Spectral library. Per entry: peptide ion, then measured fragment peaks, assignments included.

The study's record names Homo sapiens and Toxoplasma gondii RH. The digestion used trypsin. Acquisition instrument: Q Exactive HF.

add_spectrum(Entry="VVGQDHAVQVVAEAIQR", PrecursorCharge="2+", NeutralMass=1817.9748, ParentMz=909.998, ions={175.12: (2, "y1"), 219.15: 3, 247.14: 2, 286.14: 3, 416.13: 3, 433.21: 4, 487.30: (5, "y4"), 504.26: 2, 509.21: 2, 514.30: 10, 537.26: 2, 608.30: 7, 616.34: (3, "y5"), 625.29: 2, 636.31: (7, "b6"), 644.76: 2, 660.87: (3, "y12(2+)"), 676.33: 2, 679.35: (8, "a7"), 687.38: (12, "y6"), 689.32: (2, "b7-18"), 698.39: 4, 707.35: (17, "b7"), 714.30: 5, 724.33: 11, 736.35: 3, 744.33: 2, 778.40: 2, 782.36: 5, 786.45: (16, "y7"), 791.36: 4, 801.92: (3, "y15-18(2+)"), 806.41: (10, "b8"), 810.93: (15, "y15(2+)"), 835.41: 5, 845.54: 4, 860.45: (7, "y16(2+)"), 884.35: 13, 885.52: (16, "y8"), 890.42: 7, 892.43: 4, 901.48: (7, "parent-17(2+)"), 934.47: (8, "b9"), 969.45: 6, 989.49: 7, 996.55: (2, "y9-17"), 1013.58: (46, "y9"), 1031.45: 20, 1033.54: (10, "b10"), 1052.45: 9, 1112.65: (57, "y10"), 1128.48: 100, 1141.45: 4, 1146.54: 9, 1174.61: 3, 1183.69: (58, "y11"), 1248.57: 4, 1271.48: 4, 1288.51: 76, 1320.73: (24, "y12"), 1361.66: 21, 1435.76: (12, "y13"), 1444.60: 30, 1573.68: 13})
Confidence: 0.99